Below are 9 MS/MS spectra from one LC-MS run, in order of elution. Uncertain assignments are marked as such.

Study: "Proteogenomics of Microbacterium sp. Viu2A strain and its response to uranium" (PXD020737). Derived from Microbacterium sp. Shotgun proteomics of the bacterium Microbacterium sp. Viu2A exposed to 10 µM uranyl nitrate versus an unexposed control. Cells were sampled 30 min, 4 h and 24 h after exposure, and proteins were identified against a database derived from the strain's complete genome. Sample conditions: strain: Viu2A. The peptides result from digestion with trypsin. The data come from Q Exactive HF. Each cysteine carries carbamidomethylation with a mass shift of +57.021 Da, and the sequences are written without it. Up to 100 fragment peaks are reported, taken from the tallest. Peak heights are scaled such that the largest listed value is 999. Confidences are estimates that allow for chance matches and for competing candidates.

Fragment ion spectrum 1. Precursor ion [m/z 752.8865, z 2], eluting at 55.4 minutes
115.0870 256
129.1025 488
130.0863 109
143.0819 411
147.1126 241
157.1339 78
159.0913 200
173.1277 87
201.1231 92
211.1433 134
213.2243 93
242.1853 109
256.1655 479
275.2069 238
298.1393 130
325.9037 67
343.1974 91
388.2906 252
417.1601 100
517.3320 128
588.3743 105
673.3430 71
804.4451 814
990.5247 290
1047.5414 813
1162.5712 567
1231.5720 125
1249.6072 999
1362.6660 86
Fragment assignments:
m/z 1249.6072: y11+
m/z 143.0819: b2+
m/z 256.1655: b3+
m/z 1047.5414: b10+
m/z 673.3430: y12-NH3++
m/z 115.0870: a2+
Interpretation: AAIEEAFTLTADPR, about even

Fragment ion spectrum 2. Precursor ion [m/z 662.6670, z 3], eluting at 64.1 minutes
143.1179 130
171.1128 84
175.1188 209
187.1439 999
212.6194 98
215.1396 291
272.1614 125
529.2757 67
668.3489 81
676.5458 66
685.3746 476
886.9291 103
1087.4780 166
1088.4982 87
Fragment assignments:
m/z 175.1188: y1+
m/z 685.3746: y5+
m/z 215.1396: b2+
m/z 272.1614: b3+
m/z 668.3489: y5-NH3+
m/z 187.1439: a2+
m/z 143.1179: int(LG-CO)
m/z 171.1128: int(LG)
Interpretation: TLGIEYMHIQDPEQRR, highly likely
Mods: none

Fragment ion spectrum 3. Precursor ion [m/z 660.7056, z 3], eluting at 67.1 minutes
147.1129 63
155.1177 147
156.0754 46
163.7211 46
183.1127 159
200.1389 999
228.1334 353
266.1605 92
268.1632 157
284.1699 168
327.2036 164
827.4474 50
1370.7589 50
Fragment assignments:
m/z 147.1129: y1+
m/z 284.1699: y2+
m/z 827.4474: y14++
m/z 228.1334: b2+
m/z 327.2036: b3+
m/z 266.1605: y2-H2O+
m/z 200.1389: a2+
Interpretation: NLVAVLRGENPKEYLHK, highly likely
Mods: none

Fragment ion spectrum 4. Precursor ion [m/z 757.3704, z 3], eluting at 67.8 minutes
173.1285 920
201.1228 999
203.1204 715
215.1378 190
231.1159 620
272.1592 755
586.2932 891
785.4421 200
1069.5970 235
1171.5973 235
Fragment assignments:
m/z 1171.5973: y10+
m/z 586.2932: y10++
m/z 201.1228: b2+
m/z 272.1592: b3+
m/z 173.1285: a2+
Interpretation: SLAAQVDADLDPEQTAEANRR, about even

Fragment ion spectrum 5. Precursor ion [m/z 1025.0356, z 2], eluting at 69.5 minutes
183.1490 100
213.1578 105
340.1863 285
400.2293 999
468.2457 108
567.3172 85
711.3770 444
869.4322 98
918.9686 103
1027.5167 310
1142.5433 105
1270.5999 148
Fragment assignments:
m/z 400.2293: y3+
m/z 711.3770: y6+
m/z 1027.5167: y10+
m/z 1142.5433: y11+
m/z 1270.5999: y12+
m/z 213.1578: b2+
m/z 340.1863: int(PIE)
m/z 468.2457: int(PIEQ)
Interpretation: LVPIEQVQDGTGTPVDPQR, highly likely
Mods: none

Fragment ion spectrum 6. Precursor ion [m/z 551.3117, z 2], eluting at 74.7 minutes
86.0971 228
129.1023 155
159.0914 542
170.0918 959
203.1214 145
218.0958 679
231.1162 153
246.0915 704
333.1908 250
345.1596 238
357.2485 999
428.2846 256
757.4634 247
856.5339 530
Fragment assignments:
m/z 357.2485: y3+
m/z 428.2846: y4+
m/z 757.4634: y7+
m/z 856.5339: y8+
m/z 246.0915: b2+
m/z 345.1596: b3+
m/z 129.1023: y1-H2O+
m/z 218.0958: a2+
m/z 203.1214: int(MV-CO)
m/z 231.1162: int(MV)
m/z 86.0971: imm. L/I
Interpretation: NMVMVVAPLK, highly likely
Mods: none

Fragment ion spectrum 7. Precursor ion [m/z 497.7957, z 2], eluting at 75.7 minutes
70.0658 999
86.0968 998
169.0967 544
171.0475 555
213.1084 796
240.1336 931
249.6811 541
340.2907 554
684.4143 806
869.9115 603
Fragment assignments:
m/z 684.4143: y5+
m/z 169.0967: b2+
m/z 240.1336: b3+
m/z 70.0658: imm. P
m/z 86.0968: imm. L/I
Interpretation: APAAPLWLR, highly likely
Mods: none

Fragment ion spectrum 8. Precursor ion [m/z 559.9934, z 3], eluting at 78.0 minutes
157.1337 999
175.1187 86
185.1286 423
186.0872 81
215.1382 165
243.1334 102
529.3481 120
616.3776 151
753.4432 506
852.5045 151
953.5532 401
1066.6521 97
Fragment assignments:
m/z 175.1187: y1+
m/z 529.3481: y5+
m/z 616.3776: y6+
m/z 753.4432: y7+
m/z 852.5045: y8+
m/z 953.5532: y9+
m/z 185.1286: b2+
m/z 157.1337: a2+
m/z 186.0872: int(NA)
m/z 215.1382: int(LT)
m/z 243.1334: int(LE)
Interpretation: AILENALTVHSALVAR, almost certain
Mods: none

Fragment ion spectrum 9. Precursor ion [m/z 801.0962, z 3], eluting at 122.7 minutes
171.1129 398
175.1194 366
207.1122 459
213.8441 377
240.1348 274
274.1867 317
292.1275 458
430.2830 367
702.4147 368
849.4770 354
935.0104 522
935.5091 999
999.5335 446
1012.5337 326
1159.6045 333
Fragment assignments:
m/z 175.1194: y1+
m/z 274.1867: y2+
m/z 430.2830: y3+
m/z 935.0104: y17++
m/z 171.1129: b2+
m/z 240.1348: b3-H2O+
m/z 292.1275: int(SFG)
m/z 935.5091: y17++ iso1
Interpretation: GLSFGAPTEGEVELATLIADRVR, about even